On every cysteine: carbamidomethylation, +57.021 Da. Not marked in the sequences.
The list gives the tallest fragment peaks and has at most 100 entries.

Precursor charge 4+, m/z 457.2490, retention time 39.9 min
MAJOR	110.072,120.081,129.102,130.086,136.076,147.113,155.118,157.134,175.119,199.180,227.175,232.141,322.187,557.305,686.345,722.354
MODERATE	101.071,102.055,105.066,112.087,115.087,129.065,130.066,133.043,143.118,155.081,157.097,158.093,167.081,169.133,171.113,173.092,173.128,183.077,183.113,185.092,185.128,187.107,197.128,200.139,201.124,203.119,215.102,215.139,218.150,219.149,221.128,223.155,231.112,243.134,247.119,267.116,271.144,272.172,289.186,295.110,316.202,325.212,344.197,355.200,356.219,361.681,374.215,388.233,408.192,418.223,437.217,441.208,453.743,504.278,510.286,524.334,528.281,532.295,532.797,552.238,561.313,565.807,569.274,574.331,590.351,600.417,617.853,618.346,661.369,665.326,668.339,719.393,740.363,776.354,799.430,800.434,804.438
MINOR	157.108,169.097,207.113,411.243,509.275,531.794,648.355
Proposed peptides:
#1 M[+15.9949]FLPSLGHRAPVSQAAK (confidence 0.99)
Mods: oxidation on M1
Precursor error: +0.0 ppm
Share of listed intensity explained: 34%
Bond coverage: 11 of 16
From protein: Exosome complex component 10 (EXOSC10, Q01780)
Position in protein: 694-710
Species: Homo sapiens
Observed mass: 1824.967 Da
Residues the ladder does not order: M1-F2, H8-R9, A10-V12, S13-Q14
What each peak is: y1-H2O at 129.10 | imm F at 120.08 | imm H at 110.07 | y1 at 147.11 | y1-NH3 at 130.09 | b3-CH4SO at 344.20 | y11²⁺ at 561.31 | y5 at 504.28 | y2 at 218.15 | y13²⁺ at 661.37 | y2-NH3 at 201.12 | b3 at 408.19 | imm Q at 101.07 | y3 at 289.19 | a2 at 267.12 | y2-H2O at 200.14 | b2 at 295.11 | y12²⁺ at 617.85 | imm R-NH3 at 112.09 | y10²⁺ at 532.80 | PSLG internal at 355.20 | b9²⁺ at 528.28 | b2-CH4SO at 231.11 | PSLGHR internal at 648.36

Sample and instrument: The sample was obtained from Homo sapiens. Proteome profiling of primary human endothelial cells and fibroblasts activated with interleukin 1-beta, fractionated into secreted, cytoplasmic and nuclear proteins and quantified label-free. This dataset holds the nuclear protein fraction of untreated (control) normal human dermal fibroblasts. Sample details: material: primary fibroblasts; treatment: untreated control; extract: nuclear protein fraction; method: LC-MS/MS Q Exactive, data-dependent, label-free. Proteins were digested with trypsin. Tandem mass spectra were obtained by HCD.